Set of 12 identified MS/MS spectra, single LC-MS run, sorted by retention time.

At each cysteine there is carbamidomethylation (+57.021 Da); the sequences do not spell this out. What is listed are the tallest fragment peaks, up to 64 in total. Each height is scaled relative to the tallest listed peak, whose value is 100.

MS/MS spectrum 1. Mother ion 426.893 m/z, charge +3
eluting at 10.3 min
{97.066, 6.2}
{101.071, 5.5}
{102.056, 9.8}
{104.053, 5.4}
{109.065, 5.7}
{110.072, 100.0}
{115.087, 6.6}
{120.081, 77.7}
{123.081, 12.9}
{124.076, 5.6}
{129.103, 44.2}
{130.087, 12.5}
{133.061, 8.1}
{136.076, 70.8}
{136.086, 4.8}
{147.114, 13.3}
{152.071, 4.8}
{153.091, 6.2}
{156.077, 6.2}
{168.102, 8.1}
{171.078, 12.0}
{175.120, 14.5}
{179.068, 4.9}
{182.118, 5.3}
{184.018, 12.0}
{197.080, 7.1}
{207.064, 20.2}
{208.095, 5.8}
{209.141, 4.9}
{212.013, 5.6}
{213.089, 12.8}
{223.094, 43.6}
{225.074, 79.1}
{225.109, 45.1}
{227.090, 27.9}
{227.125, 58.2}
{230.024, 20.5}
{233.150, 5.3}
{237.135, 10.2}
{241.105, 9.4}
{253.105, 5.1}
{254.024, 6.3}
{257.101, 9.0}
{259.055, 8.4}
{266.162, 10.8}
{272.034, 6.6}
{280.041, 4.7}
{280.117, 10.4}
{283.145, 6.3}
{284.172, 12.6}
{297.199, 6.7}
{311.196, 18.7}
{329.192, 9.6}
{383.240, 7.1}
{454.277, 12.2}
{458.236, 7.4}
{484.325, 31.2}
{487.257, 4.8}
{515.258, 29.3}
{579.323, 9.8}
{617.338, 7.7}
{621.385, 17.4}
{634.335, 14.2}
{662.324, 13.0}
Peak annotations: y(1)+ +K at 147.114 | y(2)+ +H at 284.172 | y(3)+ +V at 383.240 | y(4)+ +A at 454.277 | y(5)+ +Y at 617.338 | b(3)+ +RTA at 329.192 | b(4)+ +E at 458.236 | b(5)+ +G at 515.258 | b(6)+ +F at 662.324 | y(1)-H2O+ at 129.103 | y(1)-NH3+ at 130.087 | y(2)-H2O+ at 266.162 | a(6)+ at 634.335 | immonium E at 102.056 | immonium H at 110.072 | immonium F at 120.081 | immonium Y at 136.076
Leading candidate: RTAEGFYAVHK
Estimated confidence: 99%
Other contenders: -
Modifications: none; Elemental formula: C58H87N17O16; Intensity explained: 42%

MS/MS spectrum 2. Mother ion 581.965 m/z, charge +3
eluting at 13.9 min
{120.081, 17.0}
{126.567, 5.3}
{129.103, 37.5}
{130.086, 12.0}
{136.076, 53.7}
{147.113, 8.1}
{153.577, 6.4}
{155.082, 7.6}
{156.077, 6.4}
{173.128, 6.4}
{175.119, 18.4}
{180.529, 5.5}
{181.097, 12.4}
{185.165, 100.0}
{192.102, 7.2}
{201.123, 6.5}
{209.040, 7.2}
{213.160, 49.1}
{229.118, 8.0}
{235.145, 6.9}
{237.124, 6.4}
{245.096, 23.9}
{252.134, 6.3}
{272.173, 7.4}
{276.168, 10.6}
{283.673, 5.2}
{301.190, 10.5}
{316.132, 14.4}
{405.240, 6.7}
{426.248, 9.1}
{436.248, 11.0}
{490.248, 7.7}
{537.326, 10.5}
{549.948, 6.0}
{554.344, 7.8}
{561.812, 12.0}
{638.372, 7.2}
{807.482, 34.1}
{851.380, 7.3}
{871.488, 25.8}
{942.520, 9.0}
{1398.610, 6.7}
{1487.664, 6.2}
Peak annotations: y(1)+ +R at 175.119 | y(4)+ +PM(ox)A at 490.248 | y(8)+ at 871.488 | y(8)++ at 436.248 | y(9)+ +A at 942.520 | b(2)+ +LV at 213.160 | y(4)-CH4SO+ at 426.248 | y(5)-CH4SO+ at 554.344 | a(2)+ at 185.165 | int PM(ox)A at 316.132
Leading candidate: LVEESPM(ox)APGVKPM(ox)AR
Estimated confidence: 90%
Other contenders: -
Modifications: oxidation on M7 and oxidation on M14; Elemental formula: C74H126N20O24S2; Intensity explained: 40%

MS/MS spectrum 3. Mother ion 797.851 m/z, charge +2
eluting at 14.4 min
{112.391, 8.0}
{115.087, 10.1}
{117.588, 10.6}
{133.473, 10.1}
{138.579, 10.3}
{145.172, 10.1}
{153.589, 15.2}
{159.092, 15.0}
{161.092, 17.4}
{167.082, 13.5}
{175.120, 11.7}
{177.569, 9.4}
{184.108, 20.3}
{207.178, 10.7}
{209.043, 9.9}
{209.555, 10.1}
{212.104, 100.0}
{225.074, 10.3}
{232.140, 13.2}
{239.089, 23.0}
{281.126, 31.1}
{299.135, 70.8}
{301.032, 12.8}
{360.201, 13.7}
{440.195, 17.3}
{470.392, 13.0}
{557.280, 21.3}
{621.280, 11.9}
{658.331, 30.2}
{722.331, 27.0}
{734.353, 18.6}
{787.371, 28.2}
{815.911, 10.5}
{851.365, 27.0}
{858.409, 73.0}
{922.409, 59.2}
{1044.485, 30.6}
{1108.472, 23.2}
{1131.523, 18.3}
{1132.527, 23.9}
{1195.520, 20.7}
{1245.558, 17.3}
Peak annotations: y(1)+ +R at 175.120 | y(2)+ +G at 232.140 | y(3)+ +Q at 360.201 | y(5)+ +NM(ox) at 621.280 | y(6)+ +T at 722.331 | y(7)+ +E at 851.365 | y(8)+ +A at 922.409 | y(10)+ +SW at 1195.520 | y(5)-CH4SO+ at 557.280 | y(6)-CH4SO+ at 658.331 | y(7)-CH4SO+ at 787.371 | y(8)-CH4SO+ at 858.409 | y(9)-CH4SO+ at 1044.485 | y(10)-CH4SO+ at 1131.523 | y(11)-CH4SO+ at 1245.558 | a(2)+ at 161.092 | int SPN-H2O at 281.126 | int SPN at 299.135 | immonium W at 159.092 | y(10)-CH4SO+ 13C at 1132.527
Leading candidate: TSPNSWAETNM(ox)QGR
Estimated confidence: 99%
Other contenders: -
Modifications: oxidation on M11; Elemental formula: C64H99N21O25S; Intensity explained: 60%

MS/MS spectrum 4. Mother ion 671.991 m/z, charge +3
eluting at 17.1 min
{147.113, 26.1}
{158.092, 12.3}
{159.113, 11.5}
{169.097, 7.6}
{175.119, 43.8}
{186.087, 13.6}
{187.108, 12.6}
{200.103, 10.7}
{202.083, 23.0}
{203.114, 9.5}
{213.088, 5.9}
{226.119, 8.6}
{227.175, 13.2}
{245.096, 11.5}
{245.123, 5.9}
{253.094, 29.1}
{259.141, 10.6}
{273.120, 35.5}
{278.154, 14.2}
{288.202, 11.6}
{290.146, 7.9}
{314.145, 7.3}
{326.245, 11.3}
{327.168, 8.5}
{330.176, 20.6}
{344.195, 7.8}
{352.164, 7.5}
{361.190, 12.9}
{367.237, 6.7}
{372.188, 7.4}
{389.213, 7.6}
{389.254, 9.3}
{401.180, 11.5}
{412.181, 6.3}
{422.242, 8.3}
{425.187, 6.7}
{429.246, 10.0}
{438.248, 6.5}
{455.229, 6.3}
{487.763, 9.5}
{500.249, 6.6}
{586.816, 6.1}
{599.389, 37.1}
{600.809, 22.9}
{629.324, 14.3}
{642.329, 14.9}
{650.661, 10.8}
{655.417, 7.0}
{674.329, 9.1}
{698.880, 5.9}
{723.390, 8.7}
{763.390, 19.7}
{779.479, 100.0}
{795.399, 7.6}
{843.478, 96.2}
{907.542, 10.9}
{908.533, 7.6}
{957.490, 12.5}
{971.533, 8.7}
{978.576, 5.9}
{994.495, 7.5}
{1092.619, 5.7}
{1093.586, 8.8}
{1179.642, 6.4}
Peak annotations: y(1)+ +K at 147.113 | y(2)+ +M at 278.154 | y(3)+ +M(ox) at 425.187 | b(8)++ at 487.763 | b(10)++ +PE at 600.809 | b(11)++ +M(ox) at 674.329 | b(13)++ +IE at 795.399 | y(3)-CH4SO+ at 361.190 | b(6)-NH3+ at 723.390 | b(8)-NH3+ at 957.490 | prec-CH4SO+++ at 650.661
Leading candidate: RLREQGYAPEM(ox)IEM(ox)MK
Estimated confidence: 85%
Other contenders: -
Modifications: oxidation on M11 and oxidation on M14; Elemental formula: C84H140N24O27S3; Intensity explained: 15%
Likely co-fragmented peptide: VSGGAQPM(ox)PLTLR, 2+, precursor 671.86. Ions: y(1)+ at 175.119 | b(2)+ at 187.108 | y(2)+ at 288.202 | b(5)+ at 372.188 | y(3)+ at 389.254 | b(6)+ at 500.249 | y(5)+ at 599.389 | y(7)+ at 843.478 | y(8)+ at 971.533

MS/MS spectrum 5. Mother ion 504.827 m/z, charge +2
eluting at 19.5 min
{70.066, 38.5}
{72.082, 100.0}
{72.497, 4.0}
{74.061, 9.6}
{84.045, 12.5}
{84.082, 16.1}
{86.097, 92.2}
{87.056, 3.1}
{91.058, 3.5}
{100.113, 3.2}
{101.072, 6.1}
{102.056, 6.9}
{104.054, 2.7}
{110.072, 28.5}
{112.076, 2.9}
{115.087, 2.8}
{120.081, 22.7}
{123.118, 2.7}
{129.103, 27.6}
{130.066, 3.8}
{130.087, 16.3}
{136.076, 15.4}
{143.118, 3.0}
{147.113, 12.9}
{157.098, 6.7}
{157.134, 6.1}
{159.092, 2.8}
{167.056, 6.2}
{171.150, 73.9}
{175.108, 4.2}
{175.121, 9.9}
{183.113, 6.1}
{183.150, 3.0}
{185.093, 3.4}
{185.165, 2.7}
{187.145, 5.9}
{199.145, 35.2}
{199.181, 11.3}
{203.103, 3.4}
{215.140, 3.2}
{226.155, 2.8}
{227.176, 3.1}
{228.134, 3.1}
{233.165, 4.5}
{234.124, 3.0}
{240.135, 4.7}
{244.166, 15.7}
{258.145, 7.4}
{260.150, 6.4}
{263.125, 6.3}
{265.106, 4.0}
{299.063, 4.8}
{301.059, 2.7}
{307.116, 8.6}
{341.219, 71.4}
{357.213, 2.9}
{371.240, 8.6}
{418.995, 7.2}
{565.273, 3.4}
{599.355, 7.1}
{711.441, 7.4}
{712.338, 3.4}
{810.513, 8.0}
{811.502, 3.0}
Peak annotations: y(1)+ +K at 147.113 | y(2)+ +P at 244.166 | y(3)+ +P at 341.219 | y(7)+ at 711.441 | y(8)+ +V at 810.513 | b(2)+ +VV at 199.145 | y(1)-H2O+ at 129.103 | y(1)-NH3+ at 130.087 | y(2)-H2O+ at 226.155 | a(2)+ at 171.150 | int VG at 157.098 | int IL-CO at 199.181 | int IL at 227.176 | int GSI-H2O at 240.135 | int GSI at 258.145 | int VGSI at 357.213 | immonium P at 70.066 | immonium V at 72.082 | immonium K-NH3 at 84.082 | immonium L/I at 86.097
Leading candidate: VVVGSILPPK
Estimated confidence: 98%
Other contenders: -
Modifications: none; Elemental formula: C48H85N11O12; Intensity explained: 67%

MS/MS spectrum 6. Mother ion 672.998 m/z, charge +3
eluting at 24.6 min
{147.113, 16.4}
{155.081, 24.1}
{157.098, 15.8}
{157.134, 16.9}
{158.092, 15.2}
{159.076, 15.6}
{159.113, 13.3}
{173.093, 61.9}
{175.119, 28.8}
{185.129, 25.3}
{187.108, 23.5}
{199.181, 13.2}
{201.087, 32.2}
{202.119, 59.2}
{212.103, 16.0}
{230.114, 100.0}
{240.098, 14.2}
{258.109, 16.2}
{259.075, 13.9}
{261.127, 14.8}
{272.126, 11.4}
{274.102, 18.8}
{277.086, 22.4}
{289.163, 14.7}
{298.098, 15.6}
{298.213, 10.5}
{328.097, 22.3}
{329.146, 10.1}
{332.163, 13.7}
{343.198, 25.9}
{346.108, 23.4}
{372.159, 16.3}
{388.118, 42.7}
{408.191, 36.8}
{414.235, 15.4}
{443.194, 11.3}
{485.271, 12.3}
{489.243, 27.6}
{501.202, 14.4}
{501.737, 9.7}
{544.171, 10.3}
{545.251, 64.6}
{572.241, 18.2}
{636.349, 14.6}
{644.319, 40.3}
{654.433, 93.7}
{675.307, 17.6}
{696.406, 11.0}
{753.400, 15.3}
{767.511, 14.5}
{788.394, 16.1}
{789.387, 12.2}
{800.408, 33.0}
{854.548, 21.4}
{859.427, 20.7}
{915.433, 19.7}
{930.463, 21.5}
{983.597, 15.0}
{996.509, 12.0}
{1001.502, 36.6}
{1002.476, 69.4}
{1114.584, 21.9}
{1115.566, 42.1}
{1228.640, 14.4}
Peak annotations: y(1)+ +K at 147.113 | y(3)+ +CT at 408.191 | y(4)+ +H at 545.251 | y(5)+ +V at 644.319 | y(7)+ +GV at 800.408 | y(8)+ +D at 915.433 | y(9)+ +S at 1002.476 | y(9)++ at 501.737 | y(11)+ +LL at 1228.640 | b(2)+ +AE at 201.087 | b(3)+ +Q at 329.146 | a(2)+ at 173.093 | int DGV at 272.126 | int LAL at 298.213 | int M(ox)LA at 332.163
Leading candidate: AEQEM(ox)LALLSDGVVHCTK
Estimated confidence: 99%
Other contenders: -
Modifications: oxidation on M5; Elemental formula: C84H141N23O30S2; Intensity explained: 28%

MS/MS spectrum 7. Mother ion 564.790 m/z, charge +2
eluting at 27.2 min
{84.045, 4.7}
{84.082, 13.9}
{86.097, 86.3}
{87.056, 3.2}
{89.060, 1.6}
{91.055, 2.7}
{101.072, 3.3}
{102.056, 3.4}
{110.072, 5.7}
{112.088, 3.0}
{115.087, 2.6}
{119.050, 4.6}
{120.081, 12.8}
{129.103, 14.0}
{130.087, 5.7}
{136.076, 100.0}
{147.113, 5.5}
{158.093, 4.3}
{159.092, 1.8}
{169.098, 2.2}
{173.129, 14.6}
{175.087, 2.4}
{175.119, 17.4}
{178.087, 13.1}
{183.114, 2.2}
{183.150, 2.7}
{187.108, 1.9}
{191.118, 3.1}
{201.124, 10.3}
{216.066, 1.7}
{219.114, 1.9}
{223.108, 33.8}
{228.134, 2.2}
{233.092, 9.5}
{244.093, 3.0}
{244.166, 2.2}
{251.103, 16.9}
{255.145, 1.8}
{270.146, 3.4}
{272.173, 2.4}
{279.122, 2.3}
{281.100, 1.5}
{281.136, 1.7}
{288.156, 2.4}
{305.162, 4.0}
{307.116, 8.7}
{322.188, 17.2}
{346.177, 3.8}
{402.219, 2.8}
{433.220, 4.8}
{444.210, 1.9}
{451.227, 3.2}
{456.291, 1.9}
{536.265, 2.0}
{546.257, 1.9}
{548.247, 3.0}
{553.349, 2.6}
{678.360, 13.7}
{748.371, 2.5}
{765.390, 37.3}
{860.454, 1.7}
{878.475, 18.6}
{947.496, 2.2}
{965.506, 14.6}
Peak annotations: y(1)+ +R at 175.119 | y(2)+ +F at 322.188 | y(5)+ +LNE at 678.360 | y(6)+ +S at 765.390 | y(7)+ +L at 878.475 | y(8)+ +S at 965.506 | b(2)+ +YS at 251.103 | y(1)-NH3+ at 158.093 | y(2)-NH3+ at 305.162 | y(3)-H2O+ at 433.220 | y(4)-NH3+ at 548.247 | y(6)-NH3+ at 748.371 | y(8)-H2O+ at 947.496 | b(2)-H2O+ at 233.092 | b(3)-H2O+ at 346.177 | a(2)+ at 223.108 | int SL-CO at 173.129 | int SL-H2O at 183.114 | int SL at 201.124 | int LN at 228.134 | int NE at 244.093 | int SLS-H2O at 270.146 | int SLS at 288.156 | int SLNE at 444.210 | immonium E-H2O at 84.045 | immonium L/I at 86.097 | immonium N at 87.056 | immonium E at 102.056 | immonium R-NH3 at 112.088 | immonium F at 120.081 | immonium Y at 136.076
Leading candidate: YSLSLNEFR
Estimated confidence: 99%
Other contenders: -
Modifications: none; Elemental formula: C51H77N13O16; Intensity explained: 78%

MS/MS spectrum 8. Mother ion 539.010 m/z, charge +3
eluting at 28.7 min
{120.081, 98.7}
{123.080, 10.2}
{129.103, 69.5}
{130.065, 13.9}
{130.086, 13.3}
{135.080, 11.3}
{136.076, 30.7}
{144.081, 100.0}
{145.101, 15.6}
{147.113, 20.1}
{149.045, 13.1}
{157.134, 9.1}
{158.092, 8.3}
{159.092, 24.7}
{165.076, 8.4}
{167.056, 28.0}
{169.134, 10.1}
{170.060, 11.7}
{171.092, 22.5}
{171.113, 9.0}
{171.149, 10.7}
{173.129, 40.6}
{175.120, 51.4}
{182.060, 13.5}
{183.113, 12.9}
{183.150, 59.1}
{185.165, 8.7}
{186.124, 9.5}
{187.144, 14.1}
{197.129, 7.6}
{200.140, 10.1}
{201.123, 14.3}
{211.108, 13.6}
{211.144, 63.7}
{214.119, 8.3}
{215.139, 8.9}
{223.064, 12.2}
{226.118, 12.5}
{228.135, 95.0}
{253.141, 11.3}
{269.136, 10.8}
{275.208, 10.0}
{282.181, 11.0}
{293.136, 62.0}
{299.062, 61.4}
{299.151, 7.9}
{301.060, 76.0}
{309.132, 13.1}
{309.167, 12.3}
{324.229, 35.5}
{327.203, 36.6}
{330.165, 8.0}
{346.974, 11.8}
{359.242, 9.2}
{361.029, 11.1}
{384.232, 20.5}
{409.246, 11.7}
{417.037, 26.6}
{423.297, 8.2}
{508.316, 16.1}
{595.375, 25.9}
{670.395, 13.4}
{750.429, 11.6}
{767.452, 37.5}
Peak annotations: y(1)+ +R at 175.120 | y(5)+ at 670.395 | y(6)+ +P at 767.452 | y(6)++ at 384.232 | y(10)++ at 595.375 | b(2)+ +LN at 228.135 | b(3)+ +V at 327.203 | y(1)-NH3+ at 158.092 | y(6)-NH3+ at 750.429 | b(2)-NH3+ at 211.108 | b(4)-NH3+ at 409.246 | a(2)+ at 200.140 | int PII at 324.229 | int VPII at 423.297
Leading candidate: LNVVPIIVPPLRER
Estimated confidence: 90%
Other contenders: -
Modifications: none; Elemental formula: C75H131N21O18; Intensity explained: 24%

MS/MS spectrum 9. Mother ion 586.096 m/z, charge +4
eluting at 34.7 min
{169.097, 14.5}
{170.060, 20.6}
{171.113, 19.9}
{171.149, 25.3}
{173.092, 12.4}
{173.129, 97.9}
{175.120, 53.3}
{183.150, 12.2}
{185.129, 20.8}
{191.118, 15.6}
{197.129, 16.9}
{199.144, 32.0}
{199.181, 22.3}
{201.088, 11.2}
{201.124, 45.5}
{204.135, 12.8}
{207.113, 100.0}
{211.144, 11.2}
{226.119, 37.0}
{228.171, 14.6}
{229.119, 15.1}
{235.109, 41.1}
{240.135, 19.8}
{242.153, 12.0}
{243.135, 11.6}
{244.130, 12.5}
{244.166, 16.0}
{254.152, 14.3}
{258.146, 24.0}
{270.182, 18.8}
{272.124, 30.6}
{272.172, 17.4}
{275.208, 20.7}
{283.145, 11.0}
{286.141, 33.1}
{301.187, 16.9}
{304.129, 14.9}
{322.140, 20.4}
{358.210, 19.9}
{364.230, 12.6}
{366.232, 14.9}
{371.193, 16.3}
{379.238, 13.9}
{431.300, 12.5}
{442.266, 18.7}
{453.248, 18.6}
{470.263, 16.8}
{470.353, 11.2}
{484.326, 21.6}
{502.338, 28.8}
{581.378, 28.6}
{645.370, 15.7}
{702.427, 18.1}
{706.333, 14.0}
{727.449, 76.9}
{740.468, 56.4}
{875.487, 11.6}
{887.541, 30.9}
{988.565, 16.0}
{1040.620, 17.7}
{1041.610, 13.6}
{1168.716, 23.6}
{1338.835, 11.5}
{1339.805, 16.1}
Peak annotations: y(2)+ +KK at 275.208 | y(4)+ +GV at 431.300 | y(5)+ +A at 502.338 | y(7)+ +PQ at 727.449 | y(7)++ at 364.230 | y(10)+ +EAI at 1040.620 | y(11)+ +K at 1168.716 | y(13)+ +AV at 1338.835 | b(2)+ +YA at 235.109 | b(3)+ +S at 322.140 | b(7)+ at 706.333 | b(3)-H2O+ at 304.129 | a(2)+ at 207.113 | int SLG-H2O at 240.135 | int SLG at 258.146 | int VVA at 270.182 | int GDV at 272.124 | int LGD at 286.141 | int GDVV at 371.193 | int KEAI at 442.266 | int PQAGV at 453.248
Leading candidate: YASLGDVVVVAVKEAIPQAGVKK
Estimated confidence: 90%
Other contenders: -
Modifications: none; Elemental formula: C107H181N27O31; Intensity explained: 38%

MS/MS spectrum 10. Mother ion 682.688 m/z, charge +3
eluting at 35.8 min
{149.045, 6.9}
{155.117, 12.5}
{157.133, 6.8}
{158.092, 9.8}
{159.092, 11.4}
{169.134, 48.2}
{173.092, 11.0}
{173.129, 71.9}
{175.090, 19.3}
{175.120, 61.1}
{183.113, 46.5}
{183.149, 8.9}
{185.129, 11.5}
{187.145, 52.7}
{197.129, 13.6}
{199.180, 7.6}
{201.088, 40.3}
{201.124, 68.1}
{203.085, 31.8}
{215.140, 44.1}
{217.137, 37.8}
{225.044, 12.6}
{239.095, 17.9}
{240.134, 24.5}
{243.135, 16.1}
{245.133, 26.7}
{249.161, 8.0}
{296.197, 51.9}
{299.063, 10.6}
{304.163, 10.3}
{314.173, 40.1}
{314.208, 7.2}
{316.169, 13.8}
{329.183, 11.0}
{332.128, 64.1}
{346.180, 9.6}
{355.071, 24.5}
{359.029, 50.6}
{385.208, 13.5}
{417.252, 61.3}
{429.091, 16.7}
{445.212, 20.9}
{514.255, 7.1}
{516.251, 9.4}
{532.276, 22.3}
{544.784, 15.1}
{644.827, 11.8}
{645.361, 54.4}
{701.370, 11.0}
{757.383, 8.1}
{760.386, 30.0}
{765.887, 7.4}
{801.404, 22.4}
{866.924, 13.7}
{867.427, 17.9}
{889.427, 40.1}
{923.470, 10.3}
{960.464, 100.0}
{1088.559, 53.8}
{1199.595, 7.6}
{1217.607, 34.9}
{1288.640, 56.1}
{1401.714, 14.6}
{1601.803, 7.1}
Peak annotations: y(1)+ +R at 175.120 | y(2)+ +E at 304.163 | y(3)+ +I at 417.252 | y(4)+ +D at 532.276 | y(5)+ +I at 645.361 | y(6)+ +D at 760.386 | y(7)+ +E at 889.427 | y(8)+ +A at 960.464 | y(9)+ +K at 1088.559 | y(9)++ at 544.784 | y(10)+ +E at 1217.607 | y(11)+ +A at 1288.640 | y(11)++ at 644.827 | y(12)++ +I at 701.370 | y(13)++ +E at 765.887 | y(14)+ +A at 1601.803 | y(14)++ at 801.404 | y(15)++ +M at 866.924 | y(16)++ +I at 923.470 | b(2)+ +VT at 201.124 | b(3)+ +I at 314.208 | y(1)-NH3+ at 158.092 | y(5)-H2O++ at 314.173 | y(10)-H2O+ at 1199.595 | b(2)-H2O+ at 183.113 | b(3)-H2O+ at 296.197 | a(2)+ at 173.129 | int IA-CO at 157.133 | int AE-CO at 173.092 | int MA-CO at 175.090 | int IA at 185.129 | int TI-CO at 187.145 | int TI-H2O at 197.129 | int AE at 201.088 | int MA at 203.085 | int TI at 215.140 | int IM-CO at 217.137 | int EI at 243.135 | int IM at 245.133 | int IMA at 316.169 | int AEK at 329.183 | int MAE at 332.128 | int TIM at 346.180 | int AEIA at 385.208 | int IMAE at 445.212 | y(15)++ 13C at 867.427
Leading candidate: VTIMAEIAEKAEDIDIER
Estimated confidence: 99%
Other contenders: -
Modifications: none; Elemental formula: C87H148N22O32S; Intensity explained: 82%

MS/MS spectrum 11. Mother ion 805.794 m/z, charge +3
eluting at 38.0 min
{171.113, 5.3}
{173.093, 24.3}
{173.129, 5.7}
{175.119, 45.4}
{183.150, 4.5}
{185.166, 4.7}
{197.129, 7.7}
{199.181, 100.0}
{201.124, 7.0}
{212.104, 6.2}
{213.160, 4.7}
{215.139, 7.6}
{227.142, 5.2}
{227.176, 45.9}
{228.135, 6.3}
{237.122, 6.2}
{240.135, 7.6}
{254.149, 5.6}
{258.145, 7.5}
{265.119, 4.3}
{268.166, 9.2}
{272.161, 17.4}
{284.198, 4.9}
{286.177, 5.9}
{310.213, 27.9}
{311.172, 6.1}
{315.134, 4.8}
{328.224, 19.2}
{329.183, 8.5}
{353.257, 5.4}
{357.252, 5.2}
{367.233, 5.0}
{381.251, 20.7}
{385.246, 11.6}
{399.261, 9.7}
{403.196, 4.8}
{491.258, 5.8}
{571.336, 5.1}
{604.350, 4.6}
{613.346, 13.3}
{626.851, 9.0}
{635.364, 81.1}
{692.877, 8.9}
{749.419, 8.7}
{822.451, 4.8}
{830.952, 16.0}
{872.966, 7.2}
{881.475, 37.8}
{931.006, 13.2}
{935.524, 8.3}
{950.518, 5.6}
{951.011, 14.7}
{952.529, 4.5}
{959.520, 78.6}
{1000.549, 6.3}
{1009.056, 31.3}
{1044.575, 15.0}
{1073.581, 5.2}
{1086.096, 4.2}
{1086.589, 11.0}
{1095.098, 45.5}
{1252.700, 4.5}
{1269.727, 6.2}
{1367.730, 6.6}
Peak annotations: y(1)+ +R at 175.119 | y(11)+ at 1269.727 | y(11)++ at 635.364 | y(12)++ +D at 692.877 | y(13)++ +L at 749.419 | y(14)++ +Y at 830.952 | y(15)++ +T at 881.475 | y(16)++ +V at 931.006 | y(17)++ +G at 959.520 | y(18)++ +V at 1009.056 | y(19)++ +A at 1044.575 | y(20)++ +T at 1095.098 | b(2)+ +LI at 227.176 | b(3)+ +T at 328.224 | b(4)+ +A at 399.261 | y(5)-NH3+ at 571.336 | y(8)-NH3+ at 935.524 | y(11)-NH3+ at 1252.700 | y(11)-NH3++ at 626.851 | y(12)-NH3+ at 1367.730 | y(15)-NH3++ at 872.966 | y(17)-H2O++ at 950.518 | y(17)-NH3++ at 951.011 | y(18)-NH3++ at 1000.549 | y(20)-H2O++ at 1086.096 | y(20)-NH3++ at 1086.589 | b(3)-H2O+ at 310.213 | b(4)-H2O+ at 381.251 | a(2)+ at 199.181 | int AV at 171.113 | int TA at 173.093 | int VT-CO at 173.129 | int IT-H2O at 197.129 | int VT at 201.124 | int IT at 215.139 | int AVG at 228.135 | int TY-CO at 237.122 | int GVT-H2O at 240.135 | int TAV-H2O at 254.149 | int GVT at 258.145 | int TY at 265.119 | int ITA-H2O at 268.166 | int TAV at 272.161 | int ITA at 286.177 | int TAVG at 329.183 | int ITAV at 385.246
Leading candidate: LITAVGVTYLDAFVNHLSAVRR
Estimated confidence: 99%
Other contenders: -
Modifications: none; Elemental formula: C110H179N31O30; Intensity explained: 89%

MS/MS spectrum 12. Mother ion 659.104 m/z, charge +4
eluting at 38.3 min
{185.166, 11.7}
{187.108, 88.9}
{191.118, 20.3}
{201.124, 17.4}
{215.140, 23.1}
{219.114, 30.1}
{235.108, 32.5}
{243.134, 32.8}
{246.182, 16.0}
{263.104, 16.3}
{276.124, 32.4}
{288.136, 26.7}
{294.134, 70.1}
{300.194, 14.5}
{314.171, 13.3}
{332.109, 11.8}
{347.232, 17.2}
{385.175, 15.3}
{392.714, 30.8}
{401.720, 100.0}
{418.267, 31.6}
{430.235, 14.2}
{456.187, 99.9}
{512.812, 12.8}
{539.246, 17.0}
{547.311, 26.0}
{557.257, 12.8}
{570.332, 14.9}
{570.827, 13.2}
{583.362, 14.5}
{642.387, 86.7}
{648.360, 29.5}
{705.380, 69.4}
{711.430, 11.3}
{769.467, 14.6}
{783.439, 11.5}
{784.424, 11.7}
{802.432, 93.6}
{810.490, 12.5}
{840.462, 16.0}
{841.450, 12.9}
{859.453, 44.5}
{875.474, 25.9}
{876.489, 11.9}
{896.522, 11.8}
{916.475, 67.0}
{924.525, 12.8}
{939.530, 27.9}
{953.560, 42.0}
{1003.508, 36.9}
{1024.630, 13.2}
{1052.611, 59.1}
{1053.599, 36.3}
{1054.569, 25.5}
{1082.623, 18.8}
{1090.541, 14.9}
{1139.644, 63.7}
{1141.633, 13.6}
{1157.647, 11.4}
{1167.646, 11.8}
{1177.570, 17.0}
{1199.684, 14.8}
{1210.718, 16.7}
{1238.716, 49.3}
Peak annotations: y(2)+ +VK at 246.182 | y(3)+ +T at 347.232 | y(4)+ +A at 418.267 | y(5)+ +E at 547.311 | y(6)+ +T at 648.360 | y(7)+ +G at 705.380 | y(8)+ +P at 802.432 | y(8)++ at 401.720 | y(9)+ +G at 859.453 | y(9)++ at 430.235 | y(10)+ +G at 916.475 | y(11)+ +S at 1003.508 | y(12)+ +S at 1090.541 | y(13)+ +S at 1177.570 | b(2)+ +SV at 187.108 | b(3)+ +I at 300.194 | b(7)+ at 769.467 | b(10)+ +LAE at 1082.623 | b(11)+ +G at 1139.644 | b(11)++ at 570.332 | b(12)+ +V at 1238.716 | y(4)-NH3++ at 201.124 | y(8)-H2O+ at 784.424 | y(8)-H2O++ at 392.714 | y(9)-H2O+ at 841.450 | a(12)+ at 1210.718 | int FA-CO at 191.118 | int IE-CO at 215.140 | int FA at 219.114 | int IE at 243.134 | int IEA at 314.171 | int PGTE at 385.175 | int PGTEAT at 557.257
Leading candidate: SVIEALRLAEGVFASSSGGPGTEATVK
Estimated confidence: 99%
Other contenders: -
Modifications: none; Elemental formula: C114H189N31O40; Intensity explained: 57%

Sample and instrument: The biological source of the sample is Nitrospira moscoviensis. Peptides were generated by digestion with trypsin. The data come from Q Exactive.